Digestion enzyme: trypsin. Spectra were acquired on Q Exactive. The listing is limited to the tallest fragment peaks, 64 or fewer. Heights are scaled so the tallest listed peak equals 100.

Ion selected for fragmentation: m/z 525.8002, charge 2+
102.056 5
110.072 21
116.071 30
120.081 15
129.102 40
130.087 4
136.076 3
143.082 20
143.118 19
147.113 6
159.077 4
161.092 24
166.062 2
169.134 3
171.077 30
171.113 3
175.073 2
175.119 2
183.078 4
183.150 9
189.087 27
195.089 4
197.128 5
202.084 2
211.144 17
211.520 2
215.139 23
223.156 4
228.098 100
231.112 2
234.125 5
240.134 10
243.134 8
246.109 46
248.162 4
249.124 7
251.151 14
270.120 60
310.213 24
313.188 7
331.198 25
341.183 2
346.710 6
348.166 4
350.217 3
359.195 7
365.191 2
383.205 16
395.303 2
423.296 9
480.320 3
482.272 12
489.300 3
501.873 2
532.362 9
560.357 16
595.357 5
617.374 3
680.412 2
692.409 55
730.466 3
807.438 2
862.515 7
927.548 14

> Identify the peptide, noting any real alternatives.
STGLPLVLHGG
Conf.: very high

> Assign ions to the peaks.
mz,ion
270.120,y3
383.205,y4
482.272,y5
595.357,y6
692.409,y7
346.710,y7++
862.515,y9
189.087,b2
246.109,b3
359.195,b4
365.191,y4-H2O
171.077,b2-H2O
228.098,b3-H2O
341.183,b4-H2O
161.092,a2
331.198,a4
143.118,int GL-CO
159.077,int TG
171.113,int GL
183.150,int LP-CO
195.089,int HG
211.144,int LP
223.156,int LH-CO
251.151,int LH
310.213,int PLV
350.217,int VLH
423.296,int LPLV
560.357,int PLVLH
617.374,int PLVLHG
110.072,Imm-H

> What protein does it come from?
Probable fructose-bisphosphate aldolase (fbaA, P13243), residues 201 to 211.

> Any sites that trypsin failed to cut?
Zero missed sites.

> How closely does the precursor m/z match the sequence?
Calc. m/z 525.8007, error -1.0 ppm.

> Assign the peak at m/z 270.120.
m/z 270.120 = y3; the last 3 residues (HGG), charge 1+.